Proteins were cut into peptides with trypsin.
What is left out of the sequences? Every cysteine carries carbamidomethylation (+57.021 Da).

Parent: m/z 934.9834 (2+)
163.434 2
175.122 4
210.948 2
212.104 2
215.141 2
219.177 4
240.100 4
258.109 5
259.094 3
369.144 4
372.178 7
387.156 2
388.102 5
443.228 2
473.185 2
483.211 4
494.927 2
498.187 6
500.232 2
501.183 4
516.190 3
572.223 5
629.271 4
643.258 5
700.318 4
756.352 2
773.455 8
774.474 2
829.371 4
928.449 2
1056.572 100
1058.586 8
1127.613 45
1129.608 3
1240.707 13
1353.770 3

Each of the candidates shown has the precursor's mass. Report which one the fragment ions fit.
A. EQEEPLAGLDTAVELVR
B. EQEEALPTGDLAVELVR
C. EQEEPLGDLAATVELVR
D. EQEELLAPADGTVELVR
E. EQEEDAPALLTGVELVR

It's D: EQEELLAPADGTVELVR.

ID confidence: 99%
Peak identities: 175.122 [y1] | 240.100 [b2-H2O] | 258.109 [b2] | 259.094 [EE internal] | 369.144 [b3-H2O] | 372.178 [EEL internal] | 387.156 [b3] | 498.187 [b4-H2O] | 516.190 [b4] | 629.271 [b5] | 773.455 [y7] | 1056.572 [y10] | 1127.613 [y11] | 1240.707 [y12] | 1353.770 [y13]